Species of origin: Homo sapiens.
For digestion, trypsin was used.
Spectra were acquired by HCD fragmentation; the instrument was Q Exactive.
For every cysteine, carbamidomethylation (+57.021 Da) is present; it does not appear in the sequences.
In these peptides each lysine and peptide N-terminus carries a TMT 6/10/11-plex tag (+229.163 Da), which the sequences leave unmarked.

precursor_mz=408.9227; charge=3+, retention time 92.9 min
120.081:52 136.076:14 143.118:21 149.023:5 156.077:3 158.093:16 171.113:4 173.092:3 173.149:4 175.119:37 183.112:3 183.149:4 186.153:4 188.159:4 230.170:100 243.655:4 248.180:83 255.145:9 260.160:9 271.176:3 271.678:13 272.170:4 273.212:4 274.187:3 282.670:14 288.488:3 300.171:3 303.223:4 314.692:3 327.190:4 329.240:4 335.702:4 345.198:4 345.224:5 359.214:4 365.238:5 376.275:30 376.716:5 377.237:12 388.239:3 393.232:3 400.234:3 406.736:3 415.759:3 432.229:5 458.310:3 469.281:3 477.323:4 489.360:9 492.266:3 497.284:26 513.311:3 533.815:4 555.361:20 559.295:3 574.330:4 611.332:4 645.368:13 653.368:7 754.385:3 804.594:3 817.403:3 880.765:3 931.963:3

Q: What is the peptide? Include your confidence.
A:
#1 FHRPIGLR: very strong

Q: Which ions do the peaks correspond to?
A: 175.12 y1 +R, 345.22 y3 +GL, 458.31 y4 +I, 555.36 y5 +P, 377.24 b1 +F, 335.70 b3^2 +HR, 469.28 b6^2 +PIG, 158.09 y1-NH3, 271.18 y2-NH3, 653.37 b3-NH3, 327.19 b3-NH3^2, 120.08 immonium F, 230.17 intact tag

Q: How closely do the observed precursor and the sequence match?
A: The m/z calculates to 408.9224, so the error is +0.7 ppm.

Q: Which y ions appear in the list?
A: y1, y3, y4 and y5.

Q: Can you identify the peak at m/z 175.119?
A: The annotation at m/z 175.119 is y1, which stands for the last residue (R), charge 1+.

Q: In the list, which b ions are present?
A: b1, b3 and b6.